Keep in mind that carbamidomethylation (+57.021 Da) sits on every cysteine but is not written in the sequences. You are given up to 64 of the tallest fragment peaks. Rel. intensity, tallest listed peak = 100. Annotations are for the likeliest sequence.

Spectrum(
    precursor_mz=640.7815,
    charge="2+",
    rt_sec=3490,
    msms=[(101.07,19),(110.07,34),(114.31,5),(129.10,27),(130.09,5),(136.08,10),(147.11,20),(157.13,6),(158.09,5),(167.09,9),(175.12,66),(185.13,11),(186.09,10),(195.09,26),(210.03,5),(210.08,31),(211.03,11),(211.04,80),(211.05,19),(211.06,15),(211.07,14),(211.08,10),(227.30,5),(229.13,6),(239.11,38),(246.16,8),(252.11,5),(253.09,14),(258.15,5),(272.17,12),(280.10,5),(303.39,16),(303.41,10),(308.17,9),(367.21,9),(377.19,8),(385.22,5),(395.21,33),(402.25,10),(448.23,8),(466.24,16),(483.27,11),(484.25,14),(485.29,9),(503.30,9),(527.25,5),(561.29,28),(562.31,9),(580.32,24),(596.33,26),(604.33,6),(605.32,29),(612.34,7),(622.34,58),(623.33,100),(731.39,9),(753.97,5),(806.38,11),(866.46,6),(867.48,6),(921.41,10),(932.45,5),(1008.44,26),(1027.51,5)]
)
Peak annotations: 175.12 y1; 272.17 y2; 806.38 y7; 921.41 y8; 1008.44 y9; 158.09 y1-NH3; 101.07 imm Q
Top hit: GSQSDSSSSWPR, probability 0.90
Mods: none
Calculated monoisotopic mass: 1279.5429 Da
Intensity explained: 14%
Cleavages seen: 5 of 11
Source protein: RE01590p (Dmel\CG13126, Q9VL60)
Order not fixed by the main ion series: G1-Q3, S6-W10

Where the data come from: Material from Drosophila melanogaster was analysed. enzyme=trypsin. Ions fragmented via HCD.